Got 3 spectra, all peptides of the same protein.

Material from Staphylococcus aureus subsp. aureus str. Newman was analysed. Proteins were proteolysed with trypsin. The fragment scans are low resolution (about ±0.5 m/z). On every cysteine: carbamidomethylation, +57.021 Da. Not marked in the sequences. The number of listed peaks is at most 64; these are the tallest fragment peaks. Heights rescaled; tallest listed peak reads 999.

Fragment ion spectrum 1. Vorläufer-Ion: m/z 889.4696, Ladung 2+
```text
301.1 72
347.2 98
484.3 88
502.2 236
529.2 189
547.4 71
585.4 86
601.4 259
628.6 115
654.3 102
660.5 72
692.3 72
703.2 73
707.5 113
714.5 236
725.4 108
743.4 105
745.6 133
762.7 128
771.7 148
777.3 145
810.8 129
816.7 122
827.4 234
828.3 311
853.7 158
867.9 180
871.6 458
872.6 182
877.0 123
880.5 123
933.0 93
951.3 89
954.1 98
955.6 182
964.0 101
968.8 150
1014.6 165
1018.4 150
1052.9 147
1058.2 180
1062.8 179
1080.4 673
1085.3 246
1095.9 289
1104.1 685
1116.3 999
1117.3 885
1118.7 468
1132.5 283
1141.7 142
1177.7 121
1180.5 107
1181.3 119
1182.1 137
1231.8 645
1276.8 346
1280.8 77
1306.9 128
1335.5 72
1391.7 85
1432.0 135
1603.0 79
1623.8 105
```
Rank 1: SMQTVLYQILVDMTK(+8) - confident, 99%
Peaks accounted for: [(347.2, "b3"), (484.3, "y4-H2O"), (502.2, "y4"), (547.4, "b5"), (601.4, "y5"), (660.5, "b6"), (707.5, "y12-H2O^2+"), (714.5, "y6"), (827.4, "y7"), (880.5, "precursor-H2O^2+"), (955.6, "y8"), (1118.7, "y9"), (1177.7, "b10"), (1231.8, "y10"), (1276.8, "b11"), (1391.7, "b12"), (1432.0, "y12"), (1623.8, "b14")]

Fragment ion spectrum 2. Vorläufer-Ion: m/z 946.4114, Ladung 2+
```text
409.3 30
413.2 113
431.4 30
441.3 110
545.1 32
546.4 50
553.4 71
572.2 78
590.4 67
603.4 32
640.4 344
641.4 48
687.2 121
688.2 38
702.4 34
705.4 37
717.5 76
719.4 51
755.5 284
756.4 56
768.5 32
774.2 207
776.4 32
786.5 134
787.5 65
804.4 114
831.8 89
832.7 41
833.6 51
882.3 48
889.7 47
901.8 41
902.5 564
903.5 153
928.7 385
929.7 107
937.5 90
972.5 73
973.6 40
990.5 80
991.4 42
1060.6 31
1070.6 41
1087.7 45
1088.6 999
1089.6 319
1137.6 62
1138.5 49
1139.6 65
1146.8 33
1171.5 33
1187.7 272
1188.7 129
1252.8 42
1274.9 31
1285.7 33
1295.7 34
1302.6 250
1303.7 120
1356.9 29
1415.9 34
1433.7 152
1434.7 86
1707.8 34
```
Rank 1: ETDIMDVWFDSGSSHR(+10) - confident, 99%
Peaks accounted for: [(409.3, "y3"), (431.4, "a4"), (441.3, "b4-H2O"), (545.1, "y9^2+"), (553.4, "y5"), (590.4, "b5"), (640.4, "y6"), (641.4, "y6 iso1"), (687.2, "b6-H2O"), (688.2, "b6-H2O iso1"), (705.4, "b6"), (717.5, "y12^2+"), (755.5, "y7"), (756.4, "y7 iso1"), (774.2, "y13^2+"), (776.4, "a7"), (786.5, "b7-H2O"), (787.5, "b7-H2O iso1"), (804.4, "b7"), (831.8, "y14^2+"), (902.5, "y8"), (903.5, "y8 iso1"), (937.5, "precursor-H2O^2+"), (972.5, "b8-H2O"), (990.5, "b8"), (991.4, "b8 iso1"), (1070.6, "y9-H2O"), (1088.6, "y9"), (1089.6, "y9 iso1"), (1137.6, "b9"), (1138.5, "b9 iso1"), (1187.7, "y10"), (1188.7, "y10 iso1"), (1285.7, "y11-NH3"), (1302.6, "y11"), (1303.7, "y11 iso1"), (1415.9, "y12-H2O"), (1433.7, "y12"), (1434.7, "y12 iso1"), (1707.8, "b15")]

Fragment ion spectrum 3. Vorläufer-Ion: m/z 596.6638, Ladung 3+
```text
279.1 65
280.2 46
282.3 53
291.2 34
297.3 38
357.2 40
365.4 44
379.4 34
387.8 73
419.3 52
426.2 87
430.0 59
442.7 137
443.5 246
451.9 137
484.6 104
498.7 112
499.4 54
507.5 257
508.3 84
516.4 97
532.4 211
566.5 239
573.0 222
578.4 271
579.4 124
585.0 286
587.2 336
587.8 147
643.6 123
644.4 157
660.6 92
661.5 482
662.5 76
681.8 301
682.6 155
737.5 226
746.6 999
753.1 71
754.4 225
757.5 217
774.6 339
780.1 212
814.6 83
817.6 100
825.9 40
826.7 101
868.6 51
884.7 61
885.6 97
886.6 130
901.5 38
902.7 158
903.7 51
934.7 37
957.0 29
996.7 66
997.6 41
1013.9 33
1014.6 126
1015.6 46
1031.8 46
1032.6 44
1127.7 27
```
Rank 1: CK(+8)EFALEQIELQK(+8)K(+8) - confident, 99%
Peaks accounted for: [(279.1, "b2-H2O"), (291.2, "y2"), (297.3, "b2"), (387.8, "y6^2+"), (419.3, "y3"), (426.2, "b3"), (451.9, "y7^2+"), (507.5, "y8-H2O^2+ or b8^2+"), (516.4, "y8^2+"), (532.4, "y4"), (573.0, "y9^2+"), (643.6, "y5-H2O"), (644.4, "b5"), (661.5, "y5"), (662.5, "y5 iso1"), (681.8, "y11^2+"), (737.5, "y12-H2O^2+"), (746.6, "y12^2+"), (757.5, "b6"), (774.6, "y6"), (814.6, "y13^2+"), (817.6, "b13^2+"), (885.6, "y7-NH3"), (886.6, "b7"), (902.7, "y7"), (903.7, "y7 iso1"), (1014.6, "b8 or y8-NH3"), (1031.8, "y8")]

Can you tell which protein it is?
Isoleucine--tRNA ligase (ileS, A6QG93).

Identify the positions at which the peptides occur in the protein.
CKEFALEQIELQKK (124-137), ETDIMDVWFDSGSSHR (521-536), SMQTVLYQILVDMTK (740-754).

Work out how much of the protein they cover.
They cover 45 of 917 residues (5%).